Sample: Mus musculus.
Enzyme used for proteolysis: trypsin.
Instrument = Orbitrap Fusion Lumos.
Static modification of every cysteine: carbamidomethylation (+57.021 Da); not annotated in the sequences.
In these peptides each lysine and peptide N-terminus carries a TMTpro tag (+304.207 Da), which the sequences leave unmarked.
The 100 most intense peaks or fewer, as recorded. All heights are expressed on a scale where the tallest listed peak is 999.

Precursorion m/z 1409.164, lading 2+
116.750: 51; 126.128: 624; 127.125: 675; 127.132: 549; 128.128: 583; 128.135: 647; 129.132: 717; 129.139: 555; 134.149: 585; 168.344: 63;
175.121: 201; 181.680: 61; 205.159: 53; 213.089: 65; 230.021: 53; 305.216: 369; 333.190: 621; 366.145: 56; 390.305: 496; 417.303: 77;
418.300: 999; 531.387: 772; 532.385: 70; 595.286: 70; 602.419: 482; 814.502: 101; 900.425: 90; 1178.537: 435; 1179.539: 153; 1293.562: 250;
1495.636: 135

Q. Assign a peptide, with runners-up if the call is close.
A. ILAPDMFTESDDMFAAYFDSAR - 99%

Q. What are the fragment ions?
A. b_1 (418.300) | b_2 (531.387) | reporter (129.132) | reporter (127.125) | reporter (128.135) | reporter (126.128) | y_3 (333.190) | reporter (134.149) | reporter (128.128) | reporter (129.139) | reporter (127.132) | a_1 (390.305) | b_3 (602.419) | y_10 (1178.537) | whole tag (305.216) | y_11 (1293.562) | y_1 (175.121) | y_10 13C (1179.539) | y_13 (1495.636) | b_5 (814.502) | y_8 (900.425) | y_5 (595.286) | internal PD (213.089)

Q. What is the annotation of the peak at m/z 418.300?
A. The signal at m/z 418.300 is annotated b_1: the first residue (I), charge 1+.

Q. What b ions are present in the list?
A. b1, b2, b3 and b5.

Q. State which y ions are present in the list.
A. y1, y3, y5, y8, y10, y11 and y13.